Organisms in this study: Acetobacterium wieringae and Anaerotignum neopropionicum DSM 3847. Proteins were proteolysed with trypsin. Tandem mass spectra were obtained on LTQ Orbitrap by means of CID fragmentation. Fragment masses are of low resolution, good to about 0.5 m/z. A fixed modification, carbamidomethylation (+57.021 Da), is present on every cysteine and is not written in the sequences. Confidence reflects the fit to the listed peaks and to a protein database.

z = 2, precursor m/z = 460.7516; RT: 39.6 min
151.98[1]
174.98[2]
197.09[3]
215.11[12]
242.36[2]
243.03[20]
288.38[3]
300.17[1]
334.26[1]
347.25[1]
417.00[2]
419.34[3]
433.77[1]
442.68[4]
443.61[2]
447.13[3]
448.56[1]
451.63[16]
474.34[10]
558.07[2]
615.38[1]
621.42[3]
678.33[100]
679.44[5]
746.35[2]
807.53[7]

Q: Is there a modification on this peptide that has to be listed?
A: No, none.

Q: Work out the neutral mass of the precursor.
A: The m/z less the proton mass (1.00728), all multiplied by 2, is 919.489 Da.

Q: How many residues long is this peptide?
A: 7 residues in total.

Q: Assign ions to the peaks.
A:
288.38 y2
474.34 y3
621.42 y4
678.33 y5
807.53 y6
243.03 b2
447.13 b4
746.35 b6
215.11 a2
419.34 a4
451.63 prec-H2O^2
679.44 y5 isotope

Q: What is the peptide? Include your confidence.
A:
  LEGFWIR (very high, 99%)

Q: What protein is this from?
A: Clostridial hydrophobic W (FXB42_07820, A0A5D0WNU2, Acetobacterium wieringae), residues 86 to 92.

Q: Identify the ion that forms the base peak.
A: The signal at m/z 678.33 is annotated y5: the last 5 residues (GFWIR), charge 1+.

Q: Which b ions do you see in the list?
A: b2, b4 and b6.

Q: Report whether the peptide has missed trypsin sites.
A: Missed cleavages: none.